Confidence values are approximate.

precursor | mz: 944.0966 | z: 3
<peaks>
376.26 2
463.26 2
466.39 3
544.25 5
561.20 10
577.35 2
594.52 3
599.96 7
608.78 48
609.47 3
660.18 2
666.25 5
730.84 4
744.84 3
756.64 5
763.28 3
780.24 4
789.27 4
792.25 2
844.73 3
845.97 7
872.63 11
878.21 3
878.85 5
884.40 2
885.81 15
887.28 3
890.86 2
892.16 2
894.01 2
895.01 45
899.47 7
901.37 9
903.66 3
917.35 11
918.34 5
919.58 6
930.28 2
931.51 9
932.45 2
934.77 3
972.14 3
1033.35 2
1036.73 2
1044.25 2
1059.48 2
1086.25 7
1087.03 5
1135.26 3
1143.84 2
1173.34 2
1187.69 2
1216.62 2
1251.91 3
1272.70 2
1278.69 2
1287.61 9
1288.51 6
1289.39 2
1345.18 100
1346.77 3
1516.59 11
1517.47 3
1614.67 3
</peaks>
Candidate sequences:
1. [+229.1629]-DTDVEEGS[+79.9663]EVEDERPAWNSK[+229.1629] | confident
Theoretical neutral mass: 2829.2748 Da | Error: -2.4 ppm | Share of listed intensity explained: 28% | Stretches of unproven order: D1-D3, E6-V10, E11-D12, P15-W17
Fragment matches: y8++ (608.78); b12-H3PO4 (1516.59); b13++ (872.63); b3 (561.20); b14-H3PO4++ (901.37); y6 (931.51); y10++ (730.84); b5 (789.27); b12 (1614.67); b12-H3PO4 M+1 (1517.47); y6++ (466.39); y6 M+1 (932.45); b4 (660.18); y1 (376.26); y2 (463.26); y3 (577.35); y8 (1216.62); b10-H3PO4 (1272.70)

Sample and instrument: The sample was prepared from Homo sapiens. The sample: strain: HEK293T; material: cells; extract: phosphopeptide enrichment (Fe-NTA); fraction: 2. Protease: trypsin. Note that the data were acquired on Orbitrap Fusion Lumos with CID fragmentation. Fragments were measured at unit resolution, so match them within 0.5 m/z.